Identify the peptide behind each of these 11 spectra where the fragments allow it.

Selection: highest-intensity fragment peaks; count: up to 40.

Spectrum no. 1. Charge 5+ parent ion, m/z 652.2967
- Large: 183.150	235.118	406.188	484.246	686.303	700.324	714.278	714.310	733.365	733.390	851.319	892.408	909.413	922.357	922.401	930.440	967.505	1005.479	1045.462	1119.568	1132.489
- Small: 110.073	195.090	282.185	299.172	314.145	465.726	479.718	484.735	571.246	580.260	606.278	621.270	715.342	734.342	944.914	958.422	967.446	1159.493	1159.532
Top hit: PERDSEPFSNPLAPDGHDVDDPHSFHQSK (90%)
Peak identities: 733.365 [y6] | 484.246 [y8^2] | 909.413 [y16^2] | 944.914 [y17^2] | 700.324 [y19^3] | 714.310 [b6] | 406.188 [b7^2] | 958.422 [b8] | 479.718 [b8^2] | 1045.462 [b9] | 1159.493 [b10] | 580.260 [b10^2] | 715.342 [y6-H2O] | 571.246 [b10-H2O^2] | 930.440 [a8] | 195.090 [internal GH] | 235.118 [internal PH] | 606.278 [internal PHSFH] | 734.342 [internal PHSFHQ] | 110.073 [imm H]

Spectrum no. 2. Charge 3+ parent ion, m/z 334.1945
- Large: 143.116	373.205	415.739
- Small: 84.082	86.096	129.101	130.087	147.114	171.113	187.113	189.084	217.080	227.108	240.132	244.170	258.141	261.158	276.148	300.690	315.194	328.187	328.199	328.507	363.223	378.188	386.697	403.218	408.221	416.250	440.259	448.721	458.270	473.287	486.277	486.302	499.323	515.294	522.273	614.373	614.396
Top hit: GLSEKLPEK (99%)
Peak identities: 147.114 [y1] | 373.205 [y3] | 486.302 [y4] | 614.396 [y5] | 415.739 [y7^2] | 171.113 [b2] | 258.141 [b3] | 515.294 [b5] | 129.101 [y1-H2O] | 130.087 [y1-NH3] | 240.132 [b3-H2O] | 143.116 [a2] | 328.187 [precursor-H2O^3] | 84.082 [imm K-NH3] | 86.096 [imm L/I]

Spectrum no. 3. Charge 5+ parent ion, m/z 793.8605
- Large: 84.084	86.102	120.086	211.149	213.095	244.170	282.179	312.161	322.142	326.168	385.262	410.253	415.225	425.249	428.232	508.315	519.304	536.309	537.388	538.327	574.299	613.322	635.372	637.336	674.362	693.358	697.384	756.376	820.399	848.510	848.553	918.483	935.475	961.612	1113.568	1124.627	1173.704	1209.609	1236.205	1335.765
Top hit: KVPDVLPVLPDLPLPAIQANYRPLPSLELISSFQPK (60%)
Peak identities: 244.170 [y2] | 693.358 [y6] | 848.510 [b8] | 961.612 [b9] | 1173.704 [b11] | 635.372 [b6-NH3]

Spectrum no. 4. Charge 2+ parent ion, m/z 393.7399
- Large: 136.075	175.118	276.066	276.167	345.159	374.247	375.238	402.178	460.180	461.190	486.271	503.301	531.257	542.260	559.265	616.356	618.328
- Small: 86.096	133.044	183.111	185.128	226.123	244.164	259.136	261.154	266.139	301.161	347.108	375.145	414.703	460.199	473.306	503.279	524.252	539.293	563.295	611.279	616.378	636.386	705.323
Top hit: GILELNK (45%); else GILEINK (45%)
Leucine and isoleucine cannot be told apart here.
Peak identities, taking the likeliest candidate: 261.154 [y2] | 374.247 [y3] | 503.279 [y4] | 616.356 [y5] | 86.096 [imm L/I]

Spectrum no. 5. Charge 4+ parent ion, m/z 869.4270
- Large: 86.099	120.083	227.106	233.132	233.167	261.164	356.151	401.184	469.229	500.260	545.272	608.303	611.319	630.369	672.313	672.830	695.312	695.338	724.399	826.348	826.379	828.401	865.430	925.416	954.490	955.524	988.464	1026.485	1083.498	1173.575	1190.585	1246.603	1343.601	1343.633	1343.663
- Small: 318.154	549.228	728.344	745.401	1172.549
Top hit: IFVGNVDGADTTPEELAALFAPYGTVMSC[+57.0215]AVMK (90%)
Peak identities: 695.312 [y6] | 826.348 [y7] | 925.416 [y8] | 1026.485 [y9] | 1083.498 [y10] | 1343.601 [y12] | 672.313 [y12^2] | 261.164 [b2] | 630.369 [b6] | 745.401 [b7] | 988.464 [b10] | 1190.585 [b12] | 1172.549 [b12-H2O] | 233.167 [a2] | 469.229 [internal PEEL] | 120.083 [imm F]

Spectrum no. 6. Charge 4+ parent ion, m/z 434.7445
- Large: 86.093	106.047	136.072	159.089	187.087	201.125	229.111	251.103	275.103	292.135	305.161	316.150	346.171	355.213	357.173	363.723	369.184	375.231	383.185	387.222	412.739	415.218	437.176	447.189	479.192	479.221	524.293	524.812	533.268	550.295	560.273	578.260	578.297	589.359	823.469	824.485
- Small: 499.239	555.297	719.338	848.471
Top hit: TTIENIQLPHTLLSR (90%)
Peak identities: 375.231 [y3] | 589.359 [y5] | 363.723 [y6^2] | 823.469 [y7] | 524.293 [y9-NH3^2]

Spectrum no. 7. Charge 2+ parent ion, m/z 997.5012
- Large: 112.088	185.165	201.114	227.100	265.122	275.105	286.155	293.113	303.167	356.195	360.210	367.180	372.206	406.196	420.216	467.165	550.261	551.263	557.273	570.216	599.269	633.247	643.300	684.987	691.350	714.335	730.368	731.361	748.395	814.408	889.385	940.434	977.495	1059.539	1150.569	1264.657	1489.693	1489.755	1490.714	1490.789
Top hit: EYLVPELSSEVQSLWSK (90%)
Peak identities: 420.216 [y3] | 748.395 [y6] | 1150.569 [y10] | 1489.755 [y13] | 293.113 [b2] | 406.196 [b3] | 731.361 [b6] | 275.105 [b2-H2O] | 265.122 [a2]

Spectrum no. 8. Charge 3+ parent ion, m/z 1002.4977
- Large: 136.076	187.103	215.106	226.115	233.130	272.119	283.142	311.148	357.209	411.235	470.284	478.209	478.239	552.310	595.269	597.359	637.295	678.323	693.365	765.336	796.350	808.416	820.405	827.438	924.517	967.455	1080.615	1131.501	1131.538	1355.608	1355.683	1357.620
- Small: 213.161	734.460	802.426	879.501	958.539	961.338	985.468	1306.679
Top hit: DVGILVNNVGVFYPYPQYFTQLSEDK (90%)
Peak identities: 478.209 [y4] | 820.405 [y7] | 967.455 [y8] | 678.323 [y11^2] | 215.106 [b2] | 272.119 [b3] | 597.359 [b6] | 924.517 [b9] | 1080.615 [b11] | 808.416 [b8-NH3] | 637.295 [internal PQYFT] | 136.076 [imm Y]

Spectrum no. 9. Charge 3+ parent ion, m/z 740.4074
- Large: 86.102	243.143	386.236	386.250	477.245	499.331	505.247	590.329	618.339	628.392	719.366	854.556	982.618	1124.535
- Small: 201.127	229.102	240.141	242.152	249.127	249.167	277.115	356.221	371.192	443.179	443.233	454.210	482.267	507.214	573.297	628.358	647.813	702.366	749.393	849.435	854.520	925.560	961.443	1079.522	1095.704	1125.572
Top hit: LYNNITFEELGALLEIPAAK (90%)
Peak identities: 386.236 [y4] | 499.331 [y5] | 628.358 [y6] | 854.520 [y8] | 925.560 [y9] | 505.247 [b4] | 719.366 [b6] | 1124.535 [b9] | 201.127 [y2-NH3] | 477.245 [a4] | 371.192 [internal ELGA]

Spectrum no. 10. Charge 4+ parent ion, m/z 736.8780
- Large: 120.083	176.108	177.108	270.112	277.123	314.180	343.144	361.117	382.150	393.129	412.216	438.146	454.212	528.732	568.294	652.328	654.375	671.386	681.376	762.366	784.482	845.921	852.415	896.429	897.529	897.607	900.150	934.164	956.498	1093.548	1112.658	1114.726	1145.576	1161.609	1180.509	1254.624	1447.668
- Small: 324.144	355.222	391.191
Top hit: FTENTRFC[+57.0215]LIC[+57.0215]NYLSKIIPALQSR (60%)
Peak identities: 671.386 [y6] | 784.482 [y7] | 896.429 [b7] | 528.732 [b8^2] | 438.146 [internal C[+57.0215]NY] | 120.083 [imm F]

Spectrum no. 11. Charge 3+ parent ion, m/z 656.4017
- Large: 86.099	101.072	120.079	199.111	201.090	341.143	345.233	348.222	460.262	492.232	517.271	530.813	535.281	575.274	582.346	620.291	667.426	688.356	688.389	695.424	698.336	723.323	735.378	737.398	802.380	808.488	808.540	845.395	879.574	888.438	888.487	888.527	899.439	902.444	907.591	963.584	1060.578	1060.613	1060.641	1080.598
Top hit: LRSPQILVPTLFNLLSR (90%)
Peak identities: 1060.613 [y9] | 530.813 [y9^2] | 582.346 [b5] | 695.424 [b6] | 808.488 [b7] | 888.527 [b16-NH3^2] | 667.426 [a6] | 86.099 [imm L/I] | 101.072 [imm Q] | 120.079 [imm F]

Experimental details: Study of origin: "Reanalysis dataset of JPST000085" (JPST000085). Sample from Homo sapiens. The peptides result from digestion with trypsin. Tandem mass spectra were obtained on TripleTOF 5600.